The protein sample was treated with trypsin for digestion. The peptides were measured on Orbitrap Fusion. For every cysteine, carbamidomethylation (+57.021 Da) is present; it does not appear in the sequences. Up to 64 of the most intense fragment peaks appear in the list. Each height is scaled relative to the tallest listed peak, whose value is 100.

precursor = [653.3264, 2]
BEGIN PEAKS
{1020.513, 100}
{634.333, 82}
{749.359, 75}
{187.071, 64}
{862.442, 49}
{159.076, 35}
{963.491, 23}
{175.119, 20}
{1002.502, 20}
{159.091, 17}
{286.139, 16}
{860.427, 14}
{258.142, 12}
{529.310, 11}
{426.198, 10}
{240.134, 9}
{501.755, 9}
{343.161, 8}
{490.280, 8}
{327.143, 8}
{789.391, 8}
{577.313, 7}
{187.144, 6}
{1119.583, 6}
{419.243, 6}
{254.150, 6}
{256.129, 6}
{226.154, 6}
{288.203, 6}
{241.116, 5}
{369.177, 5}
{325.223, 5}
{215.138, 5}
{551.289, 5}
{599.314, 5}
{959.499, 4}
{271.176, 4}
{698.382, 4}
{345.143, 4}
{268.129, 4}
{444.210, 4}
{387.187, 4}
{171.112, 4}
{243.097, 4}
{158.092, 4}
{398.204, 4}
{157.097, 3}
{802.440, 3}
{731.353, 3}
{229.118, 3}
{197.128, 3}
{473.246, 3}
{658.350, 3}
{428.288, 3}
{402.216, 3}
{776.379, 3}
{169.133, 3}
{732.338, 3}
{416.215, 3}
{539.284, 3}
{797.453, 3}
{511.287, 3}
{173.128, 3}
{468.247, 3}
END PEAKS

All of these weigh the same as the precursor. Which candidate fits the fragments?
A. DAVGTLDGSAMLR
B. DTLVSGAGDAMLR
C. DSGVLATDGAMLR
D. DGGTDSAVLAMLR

A, that is, DAVGTLDGSAMLR. b and y ions matched to peaks: 15 for A, 4 for B, 4 for C and 4 for D.

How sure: secure, 99%
Assigned peaks:
* 1020.51 = y10
* 634.33 = y6
* 749.36 = y7
* 187.07 = b2
* 862.44 = y8
* 159.08 = a2
* 963.49 = y9
* 175.12 = y1
* 1002.50 = y10-H2O
* 286.14 = b3
* 258.14 = a3
* 426.20 = b5-H2O
* 501.76 = y10-H2O++
* 343.16 = b4
* 490.28 = y4
* 577.31 = y5
* 187.14 = internal TL-CO
* 1119.58 = y11
* 419.24 = y3
* 288.20 = y2
* 215.14 = internal TL
* 551.29 = y11-H2O++
* 271.18 = y2-NH3
* 268.13 = b3-H2O
* 444.21 = b5
* 387.19 = internal GTLD
* 171.11 = internal AV
* 158.09 = y1-NH3
* 157.10 = internal VG
* 731.35 = y7-H2O
* 229.12 = internal LD
* 197.13 = internal TL-H2O
* 402.22 = y3-NH3
* 732.34 = y7-NH3
* 416.22 = a5
* 539.28 = b6-H2O
Further peaks fit a co-eluting peptide: ASWVAMEPVTGR, 2+, precursor 652.32. Ions: y5 529.31, y6 658.35, y7 789.39, y8 860.43, y9 959.50